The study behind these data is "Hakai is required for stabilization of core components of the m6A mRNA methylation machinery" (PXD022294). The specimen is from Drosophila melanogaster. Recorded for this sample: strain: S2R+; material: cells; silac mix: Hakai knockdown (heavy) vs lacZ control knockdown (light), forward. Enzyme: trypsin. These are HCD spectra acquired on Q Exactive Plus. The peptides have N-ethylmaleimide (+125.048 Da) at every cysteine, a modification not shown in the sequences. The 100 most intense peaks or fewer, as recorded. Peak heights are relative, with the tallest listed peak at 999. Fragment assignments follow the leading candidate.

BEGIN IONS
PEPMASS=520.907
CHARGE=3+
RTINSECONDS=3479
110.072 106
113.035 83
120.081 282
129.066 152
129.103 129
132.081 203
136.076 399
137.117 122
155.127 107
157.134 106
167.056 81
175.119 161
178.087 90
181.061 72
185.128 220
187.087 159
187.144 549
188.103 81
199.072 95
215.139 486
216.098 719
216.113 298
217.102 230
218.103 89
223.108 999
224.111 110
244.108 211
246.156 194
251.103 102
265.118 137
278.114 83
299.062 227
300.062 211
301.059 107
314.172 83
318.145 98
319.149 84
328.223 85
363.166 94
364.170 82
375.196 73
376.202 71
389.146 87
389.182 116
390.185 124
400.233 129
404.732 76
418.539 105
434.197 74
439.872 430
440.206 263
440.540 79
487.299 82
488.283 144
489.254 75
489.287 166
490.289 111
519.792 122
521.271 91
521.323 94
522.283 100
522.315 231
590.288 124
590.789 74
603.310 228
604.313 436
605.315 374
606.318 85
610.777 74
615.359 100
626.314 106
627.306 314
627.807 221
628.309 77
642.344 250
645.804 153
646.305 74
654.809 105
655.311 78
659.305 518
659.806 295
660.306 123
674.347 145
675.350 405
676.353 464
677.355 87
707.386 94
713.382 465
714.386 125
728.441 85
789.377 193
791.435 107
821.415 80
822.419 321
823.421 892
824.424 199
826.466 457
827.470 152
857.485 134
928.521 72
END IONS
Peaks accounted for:
  659.305 y11(2+)
  439.872 y11(3+)
  136.076 Y immonium
  627.306 y11-CH4SO(2+)
  216.113 a2
  659.806 y11(2+) iso1
  440.206 y11(3+) iso1
  627.807 y11-CH4SO(2+) iso1
  244.108 b2
  175.119 y1
  660.306 y11(2+) iso2
  110.072 H immonium
  707.386 y6
  440.540 y11(3+) iso2
  628.309 y11-CH4SO(2+) iso2
  610.777 y10(2+)
First choice: GWPM(+15.99)DNHGNYVVR [0.90]
Modifications: oxidation on M4 | Chemical formula: C68H97N21O20S | Intensity explained: 19% | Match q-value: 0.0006 | From protein: Electron transfer flavoprotein-ubiquinone oxidoreductase (Etf-QO, Q7JWF1) | Protein positions: 152-164 | Protein's organism: Drosophila melanogaster | Precursor neutral mass: 1559.699 Da | Stretches of unproven order: G1-W2, M4-H7, G8-V12